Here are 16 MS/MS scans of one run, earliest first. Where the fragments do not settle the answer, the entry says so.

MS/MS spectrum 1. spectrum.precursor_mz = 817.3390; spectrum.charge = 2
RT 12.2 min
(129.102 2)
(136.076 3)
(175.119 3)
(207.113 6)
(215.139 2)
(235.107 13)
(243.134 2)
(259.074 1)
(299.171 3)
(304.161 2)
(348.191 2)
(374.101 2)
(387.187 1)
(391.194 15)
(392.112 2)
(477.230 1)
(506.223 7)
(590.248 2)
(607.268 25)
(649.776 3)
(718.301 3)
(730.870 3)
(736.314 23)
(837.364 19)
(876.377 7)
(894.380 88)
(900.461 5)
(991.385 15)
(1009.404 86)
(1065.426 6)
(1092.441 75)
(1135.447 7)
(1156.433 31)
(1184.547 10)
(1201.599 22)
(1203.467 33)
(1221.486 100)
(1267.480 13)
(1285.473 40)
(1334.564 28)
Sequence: YAIEM[+15.9949]DGTETDSER with an M+1 precursor
Match probability: 99%
Modifications: oxidation on M5; Source protein: 4-hydroxy-3-methylbut-2-en-1-yl diphosphate synthase (ferredoxin), chloroplastic (PPAR00522_LOCUS323, A0A7S0ULX5)
Peak assignments: imm(Y) = 136.076 | y1 = 175.119 | a2 = 207.113 | internal-IE-CO = 215.139 | b2 = 235.107 | internal-IE = 243.134 | y2 = 304.161 | b3 = 348.191 | internal-EM[+15.9949]D-H2O = 374.101 | y3 = 391.194 | internal-EM[+15.9949]D = 392.112 | b4 = 477.230 | y4 = 506.223 | y5-NH3 = 590.248 | y5 = 607.268 | y6-H2O = 718.301 | y6 = 736.314 | y7 = 837.364 | y8-H2O = 876.377 | y8 = 894.380 | y9-H2O = 991.385 | y9 = 1009.404 | y10-CH4SO = 1092.441 | y10 = 1156.433 | y11-CH4SO = 1221.486 | y11-H2O = 1267.480 | y11 = 1285.473 | y12-CH4SO = 1334.564

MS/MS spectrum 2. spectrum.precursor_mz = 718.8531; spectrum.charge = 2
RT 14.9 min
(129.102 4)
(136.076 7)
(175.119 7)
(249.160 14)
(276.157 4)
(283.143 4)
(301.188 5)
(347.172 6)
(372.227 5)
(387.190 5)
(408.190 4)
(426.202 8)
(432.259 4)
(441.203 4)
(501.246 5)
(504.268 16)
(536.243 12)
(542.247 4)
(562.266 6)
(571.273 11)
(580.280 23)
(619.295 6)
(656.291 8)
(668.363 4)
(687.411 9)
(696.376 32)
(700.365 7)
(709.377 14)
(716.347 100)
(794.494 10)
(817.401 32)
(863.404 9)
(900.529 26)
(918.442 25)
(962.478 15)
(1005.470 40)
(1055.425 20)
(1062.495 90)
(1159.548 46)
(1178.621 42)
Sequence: YLPGSTTPDVEEK with an M+1 precursor
Match probability: 99%
Modifications: none; Source protein: NADP-dependent oxidoreductase domain-containing protein (PPAR00522_LOCUS13246, A0A7S0V932)
Peak assignments: y1-H2O = 129.102 | imm(Y) = 136.076 | a2 = 249.160 | y2 = 276.157 | y3-H2O = 387.190 | y4 = 504.268 | y11-H2O++ = 571.273 | y11++ = 580.280 | y5 = 619.295 | y6 = 716.347 | b8 = 817.401 | y8 = 918.442 | y9 = 1005.470 | y10 = 1062.495 | y11 = 1159.548

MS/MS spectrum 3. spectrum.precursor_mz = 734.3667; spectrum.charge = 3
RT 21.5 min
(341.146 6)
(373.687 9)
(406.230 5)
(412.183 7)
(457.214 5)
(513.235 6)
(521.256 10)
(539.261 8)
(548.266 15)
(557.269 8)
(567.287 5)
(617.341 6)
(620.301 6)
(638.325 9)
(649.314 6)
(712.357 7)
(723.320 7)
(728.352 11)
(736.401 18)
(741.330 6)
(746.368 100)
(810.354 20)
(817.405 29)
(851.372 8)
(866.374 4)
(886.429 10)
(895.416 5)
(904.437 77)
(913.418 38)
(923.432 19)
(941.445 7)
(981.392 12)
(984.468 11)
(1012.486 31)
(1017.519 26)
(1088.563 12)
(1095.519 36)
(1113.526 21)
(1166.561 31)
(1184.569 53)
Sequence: ATLSGHAGW[+31.9898]VTAISAPQDATSK
Match probability: 85%
Also possible: something else - 15%
Modifications: dioxidation on W9; Source protein: Guanine nucleotide-binding protein subunit beta-like protein (PPAR00522_LOCUS1000, A0A7S0UK89)
Peak assignments: internal-PQD = 341.146 | y7++ = 373.687 | y4 = 406.230 | internal-APQD = 412.183 | b9++ = 457.214 | y5 = 521.256 | b11-H2O++ = 548.266 | b11++ = 557.269 | b6 = 567.287 | b7 = 638.325 | y6 = 649.314 | y7 = 746.368 | y8 = 817.405 | y17++ = 886.429 | y9 = 904.437 | b9 = 913.418 | b20++ = 984.468 | b10 = 1012.486 | y10 = 1017.519 | y11 = 1088.563 | b11-H2O = 1095.519 | b11 = 1113.526 | b12-H2O = 1166.561 | b12 = 1184.569

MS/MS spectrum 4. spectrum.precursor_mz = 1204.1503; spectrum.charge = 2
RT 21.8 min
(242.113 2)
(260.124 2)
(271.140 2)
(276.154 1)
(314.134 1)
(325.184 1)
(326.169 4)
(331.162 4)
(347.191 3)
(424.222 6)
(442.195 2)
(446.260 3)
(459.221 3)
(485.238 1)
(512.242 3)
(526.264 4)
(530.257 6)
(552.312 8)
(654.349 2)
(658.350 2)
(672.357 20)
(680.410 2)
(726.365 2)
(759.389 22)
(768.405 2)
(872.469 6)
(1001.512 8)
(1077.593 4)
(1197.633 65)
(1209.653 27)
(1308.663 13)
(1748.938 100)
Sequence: STAAQAKPVQVQPVEISPEVAEK with an M+1 precursor
Match probability: 99%
Modifications: none; Source protein: PB1 domain-containing protein (PPAR00522_LOCUS13407, A0A7S0V5M7)
Peak assignments: b3-H2O = 242.113 | b3 = 260.124 | internal-AAQ = 271.140 | y2 = 276.154 | internal-SPE = 314.134 | internal-PVQ = 325.184 | internal-PVE = 326.169 | b4 = 331.162 | y3 = 347.191 | b5-NH3 = 442.195 | y4 = 446.260 | b5 = 459.221 | b6-H2O = 512.242 | b6 = 530.257 | internal-PVQVQ = 552.312 | y6-H2O = 654.349 | b7 = 658.350 | y6 = 672.357 | y7 = 759.389 | y14-NH3++ = 768.405 | y8 = 872.469 | y9 = 1001.512 | y11 = 1197.633 | b12 = 1209.653 | y12-NH3 = 1308.663 | y16 = 1748.938

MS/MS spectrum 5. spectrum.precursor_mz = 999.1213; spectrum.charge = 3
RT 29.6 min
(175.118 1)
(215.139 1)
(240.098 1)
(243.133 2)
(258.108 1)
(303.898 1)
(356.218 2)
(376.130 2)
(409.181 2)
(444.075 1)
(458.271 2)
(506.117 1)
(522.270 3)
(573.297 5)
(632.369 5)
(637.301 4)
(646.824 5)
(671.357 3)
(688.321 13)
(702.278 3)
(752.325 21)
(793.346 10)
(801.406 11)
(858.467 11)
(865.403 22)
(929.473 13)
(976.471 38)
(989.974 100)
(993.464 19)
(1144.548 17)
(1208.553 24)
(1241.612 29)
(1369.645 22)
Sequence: ELLLSGHYQEAQEQC[+57.0215]SQQIDDLM[+15.9949]SR with an M+1 precursor
Match probability: 80%
Also possible: ELLLSGHYQEAQ[+0.9840]EQC[+57.0215]SQQIDDLM[+15.9949]SR - 5%; something else - 15%
A deamidated peptide is hard to tell from a heavier isotope of the unmodified one.
Source protein: Uncharacterized protein (PPAR00522_LOCUS5921, A0A7S0YCV1)
Peak assignments for the leading candidate: y1 = 175.118 | a2 = 215.139 | b2 = 243.133 | b3 = 356.218 | internal-QC[+57.0215]S = 376.130 | y3 = 409.181 | y4-CH4SO = 458.271 | y4 = 522.270 | y5-CH4SO = 573.297 | y5 = 637.301 | y6-CH4SO = 688.321 | y6 = 752.325 | y7-CH4SO = 801.406 | y7 = 865.403 | y8 = 993.464 | y10-CH4SO = 1144.548 | y10 = 1208.553 | b11 = 1241.612

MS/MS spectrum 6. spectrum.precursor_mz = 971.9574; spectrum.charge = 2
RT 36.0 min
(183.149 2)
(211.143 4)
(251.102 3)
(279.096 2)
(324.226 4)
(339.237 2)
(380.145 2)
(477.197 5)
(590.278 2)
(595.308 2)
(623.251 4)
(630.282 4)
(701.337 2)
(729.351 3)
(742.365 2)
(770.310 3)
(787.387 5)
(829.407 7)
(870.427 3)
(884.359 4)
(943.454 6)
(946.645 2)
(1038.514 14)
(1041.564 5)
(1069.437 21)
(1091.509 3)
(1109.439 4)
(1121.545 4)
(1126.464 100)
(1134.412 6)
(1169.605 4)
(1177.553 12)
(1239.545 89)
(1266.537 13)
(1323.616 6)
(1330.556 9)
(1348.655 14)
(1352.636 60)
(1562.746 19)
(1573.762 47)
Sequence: TDYPIIIGGQNFGC[+57.0215]GSSR with an M+1 precursor
Match probability: 90%
Modifications: carbamidomethylation on C14; Source protein: 3-isopropylmalate dehydratase (A6XGU6)
Peak assignments: internal-PI-CO = 183.149 | internal-PI = 211.143 | internal-DY-CO = 251.102 | internal-DY = 279.096 | internal-PII = 324.226 | b3 = 380.145 | b4 = 477.197 | b5 = 590.278 | y6 = 623.251 | y7 = 770.310 | y8 = 884.359 | y10 = 1069.437 | y11-NH3 = 1109.439 | y11 = 1126.464 | y12 = 1239.545 | y13 = 1352.636 | y15 = 1562.746

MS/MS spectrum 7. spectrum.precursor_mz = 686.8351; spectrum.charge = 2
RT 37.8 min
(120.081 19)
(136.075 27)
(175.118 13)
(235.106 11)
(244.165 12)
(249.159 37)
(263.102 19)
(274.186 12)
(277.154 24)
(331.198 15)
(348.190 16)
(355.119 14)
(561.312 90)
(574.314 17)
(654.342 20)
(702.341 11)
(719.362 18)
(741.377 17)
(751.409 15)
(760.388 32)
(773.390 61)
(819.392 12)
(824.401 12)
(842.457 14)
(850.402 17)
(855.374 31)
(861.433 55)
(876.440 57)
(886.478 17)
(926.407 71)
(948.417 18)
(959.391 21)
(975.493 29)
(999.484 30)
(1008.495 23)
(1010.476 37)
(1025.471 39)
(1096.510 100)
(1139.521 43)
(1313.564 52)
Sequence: FDTFTWAEVQK with an M+1 precursor
Match probability: 65%
Also possible: something else - 35%
Peak assignments: imm(F) = 120.081 | a2 = 235.106 | b2 = 263.102 | y5 = 574.314 | y6 = 760.388 | y7 = 861.433

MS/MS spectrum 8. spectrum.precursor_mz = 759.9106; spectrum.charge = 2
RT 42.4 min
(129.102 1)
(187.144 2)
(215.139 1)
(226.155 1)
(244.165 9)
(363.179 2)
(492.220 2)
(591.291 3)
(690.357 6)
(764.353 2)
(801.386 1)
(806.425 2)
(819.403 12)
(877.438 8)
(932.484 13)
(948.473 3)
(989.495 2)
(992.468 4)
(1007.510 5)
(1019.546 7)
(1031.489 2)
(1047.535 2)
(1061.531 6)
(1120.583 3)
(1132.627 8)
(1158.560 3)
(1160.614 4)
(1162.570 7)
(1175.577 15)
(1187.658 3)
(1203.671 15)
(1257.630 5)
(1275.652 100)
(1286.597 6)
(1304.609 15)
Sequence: unidentified

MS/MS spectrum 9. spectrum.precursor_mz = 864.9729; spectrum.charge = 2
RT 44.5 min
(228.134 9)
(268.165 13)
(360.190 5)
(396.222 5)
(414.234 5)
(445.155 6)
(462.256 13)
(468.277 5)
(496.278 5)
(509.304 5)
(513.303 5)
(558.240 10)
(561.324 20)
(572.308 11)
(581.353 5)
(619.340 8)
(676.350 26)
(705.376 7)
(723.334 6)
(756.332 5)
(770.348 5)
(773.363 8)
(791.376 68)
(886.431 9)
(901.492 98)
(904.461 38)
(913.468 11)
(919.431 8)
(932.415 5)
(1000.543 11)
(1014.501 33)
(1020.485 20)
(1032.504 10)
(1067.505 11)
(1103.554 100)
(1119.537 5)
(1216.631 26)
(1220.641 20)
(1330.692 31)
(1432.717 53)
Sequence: VSVLNIAQIN[+0.9840]DVDLSK
Match probability: 99%
Modifications: deamidation on N10; Source protein: Phosphoglucomutase (A6XGS3)
Peak assignments: internal-LN = 228.134 | b3-H2O = 268.165 | internal-SVLN = 414.234 | internal-N[+0.9840]DVD = 445.155 | y4 = 462.256 | b5-NH3 = 496.278 | b5 = 513.303 | y5 = 561.324 | y6 = 676.350 | y7-H2O = 773.363 | y7 = 791.376 | y8 = 904.461 | y9-H2O = 1014.501 | y10 = 1103.554 | y11 = 1216.631 | y12 = 1330.692

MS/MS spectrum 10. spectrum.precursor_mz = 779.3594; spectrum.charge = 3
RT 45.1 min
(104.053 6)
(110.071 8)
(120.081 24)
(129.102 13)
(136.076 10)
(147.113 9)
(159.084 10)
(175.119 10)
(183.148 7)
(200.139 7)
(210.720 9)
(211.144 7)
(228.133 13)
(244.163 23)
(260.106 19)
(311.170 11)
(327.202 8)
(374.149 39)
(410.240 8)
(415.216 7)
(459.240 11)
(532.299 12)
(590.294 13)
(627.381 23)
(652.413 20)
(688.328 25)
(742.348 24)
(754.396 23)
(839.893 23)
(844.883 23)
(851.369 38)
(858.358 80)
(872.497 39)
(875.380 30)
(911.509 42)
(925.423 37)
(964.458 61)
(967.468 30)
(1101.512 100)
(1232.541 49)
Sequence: MQNLVGVETMMHLTC[+57.0215]TNMPK with an M+1 precursor
Match probability: 98%
Modifications: carbamidomethylation on C15; Source protein: MTHFR SAM-binding regulatory domain-containing protein (PPAR00522_LOCUS14581, A0A7S0YJX9)
Peak assignments: imm(M) = 104.053 | imm(H) = 110.071 | y1-H2O = 129.102 | y1 = 147.113 | internal-NL-CO = 200.139 | internal-NL = 228.133 | y2 = 244.163 | b2 = 260.106 | internal-NLV = 327.202 | b3 = 374.149 | y5 = 590.294 | y7 = 851.369 | y15++ = 875.380 | y8 = 964.458 | y9 = 1101.512 | y10 = 1232.541

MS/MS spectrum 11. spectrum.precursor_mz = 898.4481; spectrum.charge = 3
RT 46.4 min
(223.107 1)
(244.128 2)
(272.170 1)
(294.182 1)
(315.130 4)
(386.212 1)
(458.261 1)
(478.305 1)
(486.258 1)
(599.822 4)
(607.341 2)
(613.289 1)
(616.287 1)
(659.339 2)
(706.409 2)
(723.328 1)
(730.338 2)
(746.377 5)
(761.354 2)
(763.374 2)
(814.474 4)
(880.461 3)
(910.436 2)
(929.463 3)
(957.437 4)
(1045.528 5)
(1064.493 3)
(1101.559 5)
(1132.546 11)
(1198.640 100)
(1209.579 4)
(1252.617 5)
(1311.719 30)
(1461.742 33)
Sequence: DAQIGQLSEC[+57.0215]KPLSEDDVVELAFK with an M+2 precursor
Match probability: 90%
Modifications: carbamidomethylation on C10; Source protein: Serine/threonine-protein phosphatase (PPAR00522_LOCUS7395, A0A7S0V0D4)
Peak assignments: y2 = 294.182 | b3 = 315.130 | y4 = 478.305 | y5 = 607.341 | b6 = 613.289 | y6 = 706.409 | y20++ = 1132.546 | y13 = 1461.742

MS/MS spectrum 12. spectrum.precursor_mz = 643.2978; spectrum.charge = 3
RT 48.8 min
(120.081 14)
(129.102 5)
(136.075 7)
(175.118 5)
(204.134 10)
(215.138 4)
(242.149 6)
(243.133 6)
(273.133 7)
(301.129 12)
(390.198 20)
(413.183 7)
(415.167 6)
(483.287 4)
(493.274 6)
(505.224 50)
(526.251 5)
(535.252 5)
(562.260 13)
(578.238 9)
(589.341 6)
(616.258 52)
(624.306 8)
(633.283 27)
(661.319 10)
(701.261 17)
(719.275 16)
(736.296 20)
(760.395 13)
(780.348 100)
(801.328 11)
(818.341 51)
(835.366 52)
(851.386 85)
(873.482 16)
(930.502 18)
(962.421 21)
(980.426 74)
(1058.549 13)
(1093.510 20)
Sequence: NWNYTGVIEAFQN[+0.9840]GEGK
Match probability: 99%
Modifications: deamidation on N13; Source protein: pyruvate decarboxylase (PPAR00522_LOCUS19080, A0A7S0VED7)
Peak assignments: imm(F) = 120.081 | y1-H2O = 129.102 | imm(Y) = 136.075 | y2 = 204.134 | internal-IE-CO = 215.138 | internal-IE = 243.133 | a2 = 273.133 | b2 = 301.129 | y4 = 390.198 | b3 = 415.167 | y5 = 505.224 | b4 = 578.238 | y6-NH3 = 616.258 | y6 = 633.283 | b6-NH3 = 719.275 | b6 = 736.296 | y7 = 780.348 | b7-NH3 = 818.341 | b7 = 835.366 | y8 = 851.386 | y9-H2O = 962.421 | y9 = 980.426 | y10 = 1093.510

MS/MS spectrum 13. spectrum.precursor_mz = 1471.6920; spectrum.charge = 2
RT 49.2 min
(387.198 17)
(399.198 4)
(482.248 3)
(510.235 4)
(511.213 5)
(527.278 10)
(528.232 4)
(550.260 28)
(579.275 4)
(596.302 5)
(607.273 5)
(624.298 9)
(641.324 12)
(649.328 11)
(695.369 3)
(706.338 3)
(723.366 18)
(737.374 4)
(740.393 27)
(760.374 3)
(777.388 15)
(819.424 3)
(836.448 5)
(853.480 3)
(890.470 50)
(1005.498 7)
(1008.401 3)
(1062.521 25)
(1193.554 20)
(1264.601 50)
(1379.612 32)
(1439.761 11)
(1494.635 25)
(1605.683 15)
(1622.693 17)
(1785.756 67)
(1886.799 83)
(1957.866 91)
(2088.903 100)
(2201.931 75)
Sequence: VIENANVIMATYQDDAMGDIQVYPDR with an M+1 precursor
Match probability: 99%
Modifications: none; Source protein: Elongation factor Tu, chloroplastic (PPAR00522_LOCUS3207, A0A6U0UDS7)
Peak assignments: y3 = 387.198 | internal-NANV = 399.198 | b5 = 527.278 | y4 = 550.260 | b6-NH3 = 624.298 | b6 = 641.324 | y5 = 649.328 | b7-NH3 = 723.366 | b7 = 740.393 | y6-NH3 = 760.374 | y6 = 777.388 | b8-NH3 = 836.448 | b8 = 853.480 | y7 = 890.470 | y8 = 1005.498 | y9 = 1062.521 | y10 = 1193.554 | y11 = 1264.601 | y12 = 1379.612 | y13 = 1494.635 | y14-NH3 = 1605.683 | y14 = 1622.693 | y15 = 1785.756 | y16 = 1886.799 | y17 = 1957.866 | y18 = 2088.903

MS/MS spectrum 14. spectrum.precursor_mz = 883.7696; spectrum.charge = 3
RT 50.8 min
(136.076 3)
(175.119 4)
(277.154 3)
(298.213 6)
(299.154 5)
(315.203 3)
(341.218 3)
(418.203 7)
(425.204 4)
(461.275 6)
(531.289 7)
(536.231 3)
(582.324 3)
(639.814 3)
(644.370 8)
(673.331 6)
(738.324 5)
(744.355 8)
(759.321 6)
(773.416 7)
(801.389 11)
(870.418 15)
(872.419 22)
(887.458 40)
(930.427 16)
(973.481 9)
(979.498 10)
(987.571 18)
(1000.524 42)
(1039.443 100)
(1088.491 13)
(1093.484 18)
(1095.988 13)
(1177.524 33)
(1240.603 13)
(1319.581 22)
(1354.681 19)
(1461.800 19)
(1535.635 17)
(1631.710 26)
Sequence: SLREEEQESSTEELLNELIQDR with an M+2 precursor
Match probability: 90%
Modifications: none; Source protein: Uncharacterized protein (PPAR00522_LOCUS14227, A0A7S0V7R9)
Peak assignments: y1 = 175.119 | b5-H2O++ = 299.154 | internal-LLN = 341.218 | y3 = 418.203 | y4 = 531.289 | b9-NH3++ = 536.231 | y5 = 644.370 | b6 = 744.355 | b13-NH3++ = 759.321 | y6 = 773.416 | y7-NH3 = 870.418 | b7 = 872.419 | y7 = 887.458 | b9 = 1088.491 | y11-NH3 = 1354.681

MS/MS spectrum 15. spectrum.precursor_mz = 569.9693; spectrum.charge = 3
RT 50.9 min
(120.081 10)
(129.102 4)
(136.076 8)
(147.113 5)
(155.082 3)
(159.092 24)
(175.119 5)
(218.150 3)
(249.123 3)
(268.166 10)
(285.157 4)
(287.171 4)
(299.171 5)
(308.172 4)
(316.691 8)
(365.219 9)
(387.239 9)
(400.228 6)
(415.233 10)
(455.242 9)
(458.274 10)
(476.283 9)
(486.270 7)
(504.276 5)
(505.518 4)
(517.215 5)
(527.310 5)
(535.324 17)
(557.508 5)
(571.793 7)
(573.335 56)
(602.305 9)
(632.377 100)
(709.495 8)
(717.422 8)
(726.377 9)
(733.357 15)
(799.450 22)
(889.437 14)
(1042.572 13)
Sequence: AAGVQVEAYWPGLFAK with an M+1 precursor
Match probability: 99%
Modifications: none; Source protein: 60S acidic ribosomal protein P1 (PPAR00522_LOCUS18497, A0A7S0YPJ6)
Peak assignments: imm(F) = 120.081 | y1-H2O = 129.102 | imm(Y) = 136.076 | y1 = 147.113 | internal-PG = 155.082 | imm(W) = 159.092 | y2 = 218.150 | y5++ = 268.166 | internal-GVQ = 285.157 | b4 = 299.171 | y6++ = 316.691 | y3 = 365.219 | internal-PGLF = 415.233 | internal-PGLFA = 486.270 | y5 = 535.324 | y6 = 632.377 | b8 = 726.377 | b9 = 889.437

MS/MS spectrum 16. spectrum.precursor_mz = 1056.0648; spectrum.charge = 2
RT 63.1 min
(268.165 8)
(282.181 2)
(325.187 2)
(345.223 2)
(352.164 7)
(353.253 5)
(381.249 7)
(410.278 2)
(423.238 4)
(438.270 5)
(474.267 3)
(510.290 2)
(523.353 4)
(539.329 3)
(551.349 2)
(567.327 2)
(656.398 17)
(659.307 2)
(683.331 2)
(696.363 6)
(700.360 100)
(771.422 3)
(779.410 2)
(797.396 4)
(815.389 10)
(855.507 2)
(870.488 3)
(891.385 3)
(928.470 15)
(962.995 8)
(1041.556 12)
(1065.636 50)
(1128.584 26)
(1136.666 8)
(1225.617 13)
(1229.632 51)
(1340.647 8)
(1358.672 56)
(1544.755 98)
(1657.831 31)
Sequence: FGFVIPDSTYLVDPEGLIK with an M+1 precursor
Match probability: 60%
Also possible: YLAEGTHPRVLTEGLEVAR - 15%; something else - 25%
More than one peptide fits the precursor and some of the fragments.
Peak assignments for the leading candidate: b3 = 352.164 | y6 = 656.398 | y7 = 771.422 | y8 = 870.488

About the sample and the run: The sample under study is from Polytomella sp. SAG 198.80. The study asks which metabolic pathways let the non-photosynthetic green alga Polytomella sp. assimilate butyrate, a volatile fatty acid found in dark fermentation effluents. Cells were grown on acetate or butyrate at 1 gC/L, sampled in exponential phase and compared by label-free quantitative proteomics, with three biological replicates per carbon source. Sample details: strain: SAG 198.80; material: cells; medium: HBP medium with butyrate (1 gC/L); time: exponential growth phase. Peptides were generated by digestion with trypsin. Source instrument: Q Exactive HF.